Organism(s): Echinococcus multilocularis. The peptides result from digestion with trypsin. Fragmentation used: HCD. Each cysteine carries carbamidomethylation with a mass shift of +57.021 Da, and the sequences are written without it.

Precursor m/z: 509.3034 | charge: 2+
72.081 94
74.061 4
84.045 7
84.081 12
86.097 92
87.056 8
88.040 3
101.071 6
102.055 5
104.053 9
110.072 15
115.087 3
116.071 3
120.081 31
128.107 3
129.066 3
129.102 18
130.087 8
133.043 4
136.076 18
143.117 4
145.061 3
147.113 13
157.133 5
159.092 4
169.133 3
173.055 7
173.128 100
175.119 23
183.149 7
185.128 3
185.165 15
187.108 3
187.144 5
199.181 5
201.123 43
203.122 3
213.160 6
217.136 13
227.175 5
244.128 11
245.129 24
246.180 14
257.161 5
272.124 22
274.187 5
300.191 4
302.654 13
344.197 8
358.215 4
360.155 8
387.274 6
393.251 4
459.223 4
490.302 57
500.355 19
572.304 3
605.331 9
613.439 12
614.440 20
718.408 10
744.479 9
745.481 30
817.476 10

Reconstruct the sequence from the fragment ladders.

Neutral mass 1016.592 Da (precursor m/z 509.3034, 2+).

From a start of water plus a proton (19.018), the y ions read from the C-terminal end:
y1 147.113: +128.095 = K
y2 246.180: +99.067 = V
y3 393.251: +147.071 = F
y4 490.302: +97.051 = P
y5 605.331: +115.029 = D
y6 718.408: +113.077 = L/I
y7 817.476: +99.068 = V
Remaining mass between the last y ion and MH+: 200.12 = a gap that may be L/I + S, or T + V (this step gives no order)

Starting from a proton (1.007), the b series reads from the N-terminus:
b2 201.123: +200.116 = a gap that may be L/I + S, or T + V (this step gives no order)
b3 300.191: +99.068 = V

Sequence with mass gaps: <200.116>VLDPFVK. L stands for leucine or isoleucine, which have the same mass.

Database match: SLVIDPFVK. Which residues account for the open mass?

Gap 200.116 -> SL (200.116)
The peptide's calculated mass is 1016.591 Da.

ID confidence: 0.99
Explained peaks: 147.113 is y1; 246.180 is y2; 393.251 is y3; 490.302 is y4; 605.331 is y5; 718.408 is y6; 817.476 is y7; 201.123 is b2; 300.191 is b3; 129.102 is y1-H2O; 130.087 is y1-NH3; 173.128 is a2; 185.165 is int(LV-CO); 213.160 is int(LV); 217.136 is int(PF-CO); 245.129 is int(PF); 344.197 is int(PFV); 360.155 is int(DPF); 459.223 is int(DPFV); 72.081 is immonium V; 84.081 is immonium K-NH3; 86.097 is immonium L/I; 88.040 is immonium D; 120.081 is immonium F